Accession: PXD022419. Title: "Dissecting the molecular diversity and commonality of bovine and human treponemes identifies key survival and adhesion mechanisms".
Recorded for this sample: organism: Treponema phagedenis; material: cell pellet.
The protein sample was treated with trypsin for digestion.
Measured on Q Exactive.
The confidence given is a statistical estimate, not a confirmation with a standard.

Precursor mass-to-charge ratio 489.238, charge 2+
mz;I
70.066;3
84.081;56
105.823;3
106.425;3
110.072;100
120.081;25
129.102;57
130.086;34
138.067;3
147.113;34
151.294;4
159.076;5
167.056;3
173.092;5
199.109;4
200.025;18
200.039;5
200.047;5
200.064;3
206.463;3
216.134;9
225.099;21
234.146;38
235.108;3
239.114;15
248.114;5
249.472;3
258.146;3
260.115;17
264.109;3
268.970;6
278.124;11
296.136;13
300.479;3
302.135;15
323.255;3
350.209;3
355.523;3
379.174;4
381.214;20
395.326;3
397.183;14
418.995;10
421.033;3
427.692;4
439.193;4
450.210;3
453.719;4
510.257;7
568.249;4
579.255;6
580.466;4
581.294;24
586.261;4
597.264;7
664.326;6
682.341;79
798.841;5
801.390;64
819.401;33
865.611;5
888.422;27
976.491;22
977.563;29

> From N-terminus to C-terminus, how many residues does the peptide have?
Peptide length = 9 residues.

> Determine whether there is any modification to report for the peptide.
Nope.

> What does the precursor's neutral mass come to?
M = (m/z − 1.00728) × 2 = 976.461 Da.

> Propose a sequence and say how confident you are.
ASHTAEFSK (secure)

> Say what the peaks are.
84.081 -> K-17 immonium, 110.072 -> H immonium, 120.081 -> F immonium, 129.102 -> y1-18, 130.086 -> y1-17, 147.113 -> y1, 159.076 -> b2, 173.092 -> TA internal, 216.134 -> y2-18, 225.099 -> SH internal, 234.146 -> y2, 235.108 -> FS internal, 239.114 -> HT internal, 278.124 -> b3-18, 296.136 -> b3, 302.135 -> TAE internal, 379.174 -> b4-18, 381.214 -> y3, 397.183 -> b4, 439.193 -> HTAE internal, 450.210 -> b5-18, 453.719 -> y8(2+), 510.257 -> y4, 579.255 -> b6-18, 581.294 -> y5, 597.264 -> b6, 664.326 -> y6-18, 682.341 -> y6, 801.390 -> y7-18, 819.401 -> y7, 888.422 -> y8-18

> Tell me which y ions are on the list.
y1, y2, y3, y4, y5, y6, y7 and y8.

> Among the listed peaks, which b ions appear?
b2, b3, b4 and b6.